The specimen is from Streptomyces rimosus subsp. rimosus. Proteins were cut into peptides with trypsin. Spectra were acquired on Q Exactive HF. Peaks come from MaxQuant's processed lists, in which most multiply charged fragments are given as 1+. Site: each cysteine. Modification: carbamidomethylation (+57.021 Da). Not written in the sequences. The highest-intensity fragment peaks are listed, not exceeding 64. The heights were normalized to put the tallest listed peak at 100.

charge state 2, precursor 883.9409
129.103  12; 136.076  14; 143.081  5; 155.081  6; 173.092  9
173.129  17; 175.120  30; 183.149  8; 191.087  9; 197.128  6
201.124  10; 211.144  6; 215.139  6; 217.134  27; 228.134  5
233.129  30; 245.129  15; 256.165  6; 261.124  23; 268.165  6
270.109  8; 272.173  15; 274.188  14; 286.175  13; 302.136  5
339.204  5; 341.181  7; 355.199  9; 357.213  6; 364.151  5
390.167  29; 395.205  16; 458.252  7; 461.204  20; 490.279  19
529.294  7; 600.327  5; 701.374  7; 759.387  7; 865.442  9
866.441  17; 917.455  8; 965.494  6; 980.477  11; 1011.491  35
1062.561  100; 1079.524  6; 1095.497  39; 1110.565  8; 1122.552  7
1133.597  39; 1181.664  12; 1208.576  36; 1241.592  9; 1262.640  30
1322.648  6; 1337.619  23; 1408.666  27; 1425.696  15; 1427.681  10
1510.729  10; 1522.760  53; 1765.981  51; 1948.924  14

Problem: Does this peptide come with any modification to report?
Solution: None.

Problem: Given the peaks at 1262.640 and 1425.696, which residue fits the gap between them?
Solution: A gap of 163.056 fits tyrosine (Y), residue mass 163.063.

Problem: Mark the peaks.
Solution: 175.12 y1 +R, 866.44 y7, 1062.56 y9 +PV, 1133.60 y10 +A, 1262.64 y11 +E, 1425.70 y12 +Y, 1522.76 y13 +P, 245.13 b2 +PF, 1408.67 y12-NH3, 217.13 a2, 268.17 internal APV, 355.20 internal APVS, 364.15 internal YEA, 390.17 internal PYE, 461.20 internal PYEA, 136.08 immonium Y

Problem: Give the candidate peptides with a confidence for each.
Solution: PFPYEAPVSQTLFDR 0.99

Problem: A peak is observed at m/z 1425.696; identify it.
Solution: At m/z 1425.696 the ion is y12, which denotes the last 12 residues (YEAPVSQTLFDR), charge 1+.

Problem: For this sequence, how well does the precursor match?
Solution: With a calculated m/z of 883.9410, the error comes to -0.2 ppm.

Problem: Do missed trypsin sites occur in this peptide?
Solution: No.